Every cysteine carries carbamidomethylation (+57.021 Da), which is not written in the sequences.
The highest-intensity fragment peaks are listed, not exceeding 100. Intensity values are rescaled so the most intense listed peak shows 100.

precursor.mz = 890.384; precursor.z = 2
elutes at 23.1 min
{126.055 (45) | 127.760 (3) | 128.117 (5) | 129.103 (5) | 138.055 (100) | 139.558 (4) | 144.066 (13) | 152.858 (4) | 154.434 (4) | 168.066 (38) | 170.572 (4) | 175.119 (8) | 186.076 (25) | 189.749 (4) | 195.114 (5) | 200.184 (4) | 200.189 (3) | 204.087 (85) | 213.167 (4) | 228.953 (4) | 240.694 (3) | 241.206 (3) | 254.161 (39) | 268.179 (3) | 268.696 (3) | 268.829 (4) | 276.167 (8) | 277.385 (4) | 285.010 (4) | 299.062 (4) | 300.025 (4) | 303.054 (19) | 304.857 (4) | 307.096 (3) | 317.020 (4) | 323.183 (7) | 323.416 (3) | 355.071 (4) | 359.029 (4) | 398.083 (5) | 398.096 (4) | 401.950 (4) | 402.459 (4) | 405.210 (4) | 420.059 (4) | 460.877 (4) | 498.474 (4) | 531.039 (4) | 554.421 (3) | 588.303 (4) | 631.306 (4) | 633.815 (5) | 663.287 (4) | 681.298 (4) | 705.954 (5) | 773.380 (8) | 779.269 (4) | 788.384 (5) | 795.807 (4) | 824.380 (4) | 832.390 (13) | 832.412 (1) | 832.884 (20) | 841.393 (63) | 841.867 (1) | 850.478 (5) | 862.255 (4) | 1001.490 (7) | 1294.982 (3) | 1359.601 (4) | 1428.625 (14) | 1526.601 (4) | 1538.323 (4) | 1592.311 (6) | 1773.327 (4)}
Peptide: RPS[Phospho]QDDVEAAPEETR (moderate, 80%); PRS[Phospho]QDDVEAAPEETR (very low, 15%)
Fragment matches (top candidate): y1 = 175.12 | b2 = 254.16 | y2 = 276.17 | b3-H3PO4 = 323.18 | y3 = 405.21 | y5 = 631.31 | b6-H3PO4 = 681.30 | y7 = 773.38 | b6 = 779.27 | parent-H3PO4++ = 841.39 | y9 = 1001.49 | y12 = 1359.60 | y13-H3PO4 = 1428.63 | y13 = 1526.60

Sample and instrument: Sampled organism(s): Homo sapiens. Sample conditions: strain: U2OS expressing HA-RelA; material: HA-RelA immunoprecipitate from cell lysate; genotype: stable HA-RelA expression; extract: TiO2 phosphopeptide enrichment; medium: DMEM with 10% fetal bovine serum. Digestion was done with trypsin. Acquisition: CID on Q Exactive HF.